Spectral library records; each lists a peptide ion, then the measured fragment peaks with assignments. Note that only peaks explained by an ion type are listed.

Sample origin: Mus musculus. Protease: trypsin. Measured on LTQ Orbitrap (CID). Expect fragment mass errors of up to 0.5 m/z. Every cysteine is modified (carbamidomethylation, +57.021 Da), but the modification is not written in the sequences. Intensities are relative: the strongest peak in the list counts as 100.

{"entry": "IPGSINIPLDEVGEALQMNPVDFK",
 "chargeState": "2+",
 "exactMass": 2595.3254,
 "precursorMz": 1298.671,
 "x": [565.4, 582.5, 605.4, 667.6, 677.6, 678.6, 695.5, 719.6, 850.4, 961.7, 978.6, 1020.7, 1021.8, 1091.7, 1092.8, 1149.6, 1162.7, 1163.7, 1242.6, 1248.6, 1249.6, 1348.8, 1349.8, 1434.8, 1505.9, 1506.9, 1576.8, 1577.9, 1618.9, 1619.9, 1691.9, 1693.0, 1878.1, 1879.1, 1885.0, 1902.0, 1903.0, 1992.1, 1993.2],
 "rel_int": [6, 10, 13, 5, 8, 9, 23, 11, 11, 7, 14, 16, 8, 11, 6, 6, 14, 7, 38, 17, 6, 28, 10, 7, 8, 5, 28, 13, 9, 6, 8, 7, 9, 10, 8, 100, 98, 14, 13],
 "assignment": ["b6-NH3", "b6", "y5", "a7", "b7-H2O", "b7-NH3", "b7", "y6", "y7", "y8-NH3", "y8", "b10", "b10 iso1", "y9", "y9 iso1", "b11", "y10", "y10 iso1", "y23^2+", "b12", "b12 iso1", "y12", "y12 iso1", "b14", "b15", "b15 iso1", "y14", "y14 iso1", "b16", "b16 iso1", "y15", "y15 iso1", "b18", "b18 iso1", "y17-NH3", "y17", "y17 iso1", "b19", "b19 iso1"]}
Estimated confidence: confident